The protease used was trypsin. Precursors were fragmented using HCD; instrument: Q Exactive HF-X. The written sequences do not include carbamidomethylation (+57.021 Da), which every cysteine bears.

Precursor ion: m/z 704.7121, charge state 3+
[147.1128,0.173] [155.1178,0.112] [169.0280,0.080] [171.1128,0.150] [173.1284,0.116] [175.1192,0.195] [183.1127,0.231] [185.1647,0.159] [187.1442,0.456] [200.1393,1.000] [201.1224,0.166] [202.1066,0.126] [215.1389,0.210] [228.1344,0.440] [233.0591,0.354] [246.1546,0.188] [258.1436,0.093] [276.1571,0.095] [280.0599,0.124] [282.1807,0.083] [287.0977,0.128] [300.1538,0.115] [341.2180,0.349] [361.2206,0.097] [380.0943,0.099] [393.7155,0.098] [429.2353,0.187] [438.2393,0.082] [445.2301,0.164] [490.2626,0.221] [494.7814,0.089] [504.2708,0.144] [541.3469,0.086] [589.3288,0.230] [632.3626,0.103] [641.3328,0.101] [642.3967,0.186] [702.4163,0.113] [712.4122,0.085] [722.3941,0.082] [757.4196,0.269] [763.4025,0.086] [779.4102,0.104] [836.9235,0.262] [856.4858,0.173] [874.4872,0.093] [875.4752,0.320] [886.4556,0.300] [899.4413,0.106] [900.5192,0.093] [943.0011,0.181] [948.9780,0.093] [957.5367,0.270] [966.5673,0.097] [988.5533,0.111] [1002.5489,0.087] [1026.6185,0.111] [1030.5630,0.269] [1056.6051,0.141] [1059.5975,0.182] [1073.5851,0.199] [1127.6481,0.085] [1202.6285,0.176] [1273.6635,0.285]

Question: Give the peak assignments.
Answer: y1+ +K 147.1128 | y2+ +E 276.1571 | y4+ +DI 504.2708 | y5+ +K 632.3626 | y7+ +EL 874.4872 | y8+ +Q 1002.5489 | y9+ +A 1073.5851 | y10+ +E 1202.6285 | y11+ +A 1273.6635 | y13++ +GL 722.3941 | y14++ +N 779.4102 | y15++ +D 836.9235 | y16++ +V 886.4556 | y17++ +L 943.0011 | b2+ +NL 228.1344 | b3+ +L 341.2180 | y2-H2O+ 258.1436 | y7-H2O+ 856.4858 | y7-NH3++ 429.2353 | a2+ 200.1393 | int DNG 287.0977

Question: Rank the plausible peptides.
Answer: NLLVDNGLAEAQELKDIEK
Est. probability: 0.99

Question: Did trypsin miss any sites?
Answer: Yes, 1; the enzyme did not cut after K15.

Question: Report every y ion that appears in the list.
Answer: y1, y2, y4, y5, y7, y8, y9, y10, y11, y13, y14, y15, y16 and y17.

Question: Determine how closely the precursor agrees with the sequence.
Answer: Calculated m/z: 704.7109; error: +1.6 ppm.